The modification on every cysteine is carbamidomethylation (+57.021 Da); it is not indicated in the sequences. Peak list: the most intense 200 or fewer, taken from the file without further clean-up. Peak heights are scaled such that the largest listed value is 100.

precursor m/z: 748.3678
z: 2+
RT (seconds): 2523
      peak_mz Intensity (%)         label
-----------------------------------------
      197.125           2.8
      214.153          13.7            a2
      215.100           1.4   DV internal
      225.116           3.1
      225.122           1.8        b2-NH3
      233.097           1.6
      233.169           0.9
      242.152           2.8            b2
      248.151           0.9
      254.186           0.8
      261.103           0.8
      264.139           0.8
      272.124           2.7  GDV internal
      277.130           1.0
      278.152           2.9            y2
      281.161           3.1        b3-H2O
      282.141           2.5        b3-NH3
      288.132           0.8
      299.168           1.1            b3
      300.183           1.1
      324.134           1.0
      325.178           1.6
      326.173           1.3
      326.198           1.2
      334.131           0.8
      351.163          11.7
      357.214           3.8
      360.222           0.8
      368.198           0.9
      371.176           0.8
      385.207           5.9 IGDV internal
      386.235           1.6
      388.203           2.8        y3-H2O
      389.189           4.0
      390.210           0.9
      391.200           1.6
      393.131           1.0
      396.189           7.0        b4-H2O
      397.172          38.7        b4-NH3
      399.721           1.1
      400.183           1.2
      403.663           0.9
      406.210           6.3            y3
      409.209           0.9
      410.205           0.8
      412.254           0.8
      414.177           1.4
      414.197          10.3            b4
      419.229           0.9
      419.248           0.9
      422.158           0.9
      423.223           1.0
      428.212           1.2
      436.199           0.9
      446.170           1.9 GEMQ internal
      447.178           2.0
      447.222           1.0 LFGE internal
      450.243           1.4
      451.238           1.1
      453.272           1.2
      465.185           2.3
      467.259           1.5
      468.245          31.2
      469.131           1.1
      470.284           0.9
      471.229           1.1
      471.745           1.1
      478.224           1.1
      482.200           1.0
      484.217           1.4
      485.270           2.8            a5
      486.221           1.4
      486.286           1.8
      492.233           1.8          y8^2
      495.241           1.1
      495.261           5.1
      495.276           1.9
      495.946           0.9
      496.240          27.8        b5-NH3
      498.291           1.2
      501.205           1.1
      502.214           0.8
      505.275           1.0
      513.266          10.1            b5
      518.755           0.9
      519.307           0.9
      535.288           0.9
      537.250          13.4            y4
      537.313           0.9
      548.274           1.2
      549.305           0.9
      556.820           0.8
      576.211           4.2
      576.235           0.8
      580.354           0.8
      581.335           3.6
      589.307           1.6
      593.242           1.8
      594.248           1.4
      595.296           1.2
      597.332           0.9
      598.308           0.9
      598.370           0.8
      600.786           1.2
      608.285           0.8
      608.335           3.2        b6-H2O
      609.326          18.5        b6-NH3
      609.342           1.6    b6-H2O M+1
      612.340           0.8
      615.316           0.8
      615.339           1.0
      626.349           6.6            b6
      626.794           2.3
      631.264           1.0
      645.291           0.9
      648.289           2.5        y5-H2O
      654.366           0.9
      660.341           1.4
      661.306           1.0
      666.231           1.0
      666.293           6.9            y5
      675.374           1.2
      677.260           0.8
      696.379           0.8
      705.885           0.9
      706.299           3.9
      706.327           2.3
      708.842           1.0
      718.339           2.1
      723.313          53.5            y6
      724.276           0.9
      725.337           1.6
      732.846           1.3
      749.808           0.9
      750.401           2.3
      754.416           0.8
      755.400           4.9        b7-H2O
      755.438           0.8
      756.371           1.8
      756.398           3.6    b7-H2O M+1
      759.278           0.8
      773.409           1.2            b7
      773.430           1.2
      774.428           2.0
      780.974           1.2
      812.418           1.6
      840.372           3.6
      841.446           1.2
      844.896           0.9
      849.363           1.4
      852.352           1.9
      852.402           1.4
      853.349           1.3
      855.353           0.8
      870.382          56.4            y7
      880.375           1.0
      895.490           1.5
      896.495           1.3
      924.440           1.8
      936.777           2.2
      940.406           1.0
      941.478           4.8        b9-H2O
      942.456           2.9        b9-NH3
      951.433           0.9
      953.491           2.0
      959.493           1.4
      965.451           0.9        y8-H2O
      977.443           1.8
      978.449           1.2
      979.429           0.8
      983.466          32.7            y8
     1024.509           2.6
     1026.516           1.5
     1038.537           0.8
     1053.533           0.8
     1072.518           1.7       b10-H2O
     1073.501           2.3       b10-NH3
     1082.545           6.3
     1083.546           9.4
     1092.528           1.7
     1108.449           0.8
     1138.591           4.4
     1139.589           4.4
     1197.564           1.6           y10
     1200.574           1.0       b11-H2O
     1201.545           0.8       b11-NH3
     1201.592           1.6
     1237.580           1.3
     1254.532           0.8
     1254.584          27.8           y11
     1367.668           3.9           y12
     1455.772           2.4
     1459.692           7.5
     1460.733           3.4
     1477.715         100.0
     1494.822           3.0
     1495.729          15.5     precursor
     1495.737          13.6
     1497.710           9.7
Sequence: QIGDVLFGEMQMK
Match confidence: 99%
Not ruled out: none
Chemical formula: C65H106N16O20S2
Calculated monoisotopic mass: 1494.7211 Da
Mass error: -0.0 ppm
Backbone bonds with an ion: 11 of 12
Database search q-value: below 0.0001
Taxon: Caulobacter vibrioides
Neutral mass: 1494.721 Da
Residues whose order the peaks leave open: M12-K13

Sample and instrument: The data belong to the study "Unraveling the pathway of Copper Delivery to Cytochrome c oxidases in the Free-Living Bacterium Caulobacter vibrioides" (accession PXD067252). Derived from Caulobacter vibrioides NA1000. Sample details: strain: NA1000; material: whole cells. Peptides were produced with trypsin as the protease. Acquisition was done on timsTOF Pro.